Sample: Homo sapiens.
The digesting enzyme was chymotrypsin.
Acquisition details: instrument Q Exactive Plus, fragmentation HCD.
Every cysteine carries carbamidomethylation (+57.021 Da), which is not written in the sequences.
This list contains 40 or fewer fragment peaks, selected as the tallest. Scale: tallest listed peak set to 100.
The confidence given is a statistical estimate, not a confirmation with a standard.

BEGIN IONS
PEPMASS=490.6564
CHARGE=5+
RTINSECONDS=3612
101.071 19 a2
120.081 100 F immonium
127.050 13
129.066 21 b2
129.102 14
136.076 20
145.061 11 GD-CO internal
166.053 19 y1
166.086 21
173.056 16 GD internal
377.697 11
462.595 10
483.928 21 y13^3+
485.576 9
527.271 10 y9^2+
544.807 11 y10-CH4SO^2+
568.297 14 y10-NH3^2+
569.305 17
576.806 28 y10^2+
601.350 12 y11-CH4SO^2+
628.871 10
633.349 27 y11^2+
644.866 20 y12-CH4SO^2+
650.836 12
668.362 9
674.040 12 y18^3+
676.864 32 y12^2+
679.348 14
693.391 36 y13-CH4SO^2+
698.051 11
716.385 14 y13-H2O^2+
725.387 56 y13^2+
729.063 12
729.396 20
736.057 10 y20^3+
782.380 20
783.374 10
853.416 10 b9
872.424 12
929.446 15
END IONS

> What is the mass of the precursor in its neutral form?
By the relation M = (m/z − 1.00728) × 5, M is 2448.246 Da.

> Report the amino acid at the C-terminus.
It is methionine (M).

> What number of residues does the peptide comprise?
It contains 23 residues.

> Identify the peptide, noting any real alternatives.
AGDDAPRAVFPSIVGRPRHQGVM[+15.9949] (0.99)

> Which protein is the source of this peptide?
Actin, cytoplasmic 2 (ACTG1, P63261), residues 22 to 44; number of other genes with the same peptide: 5.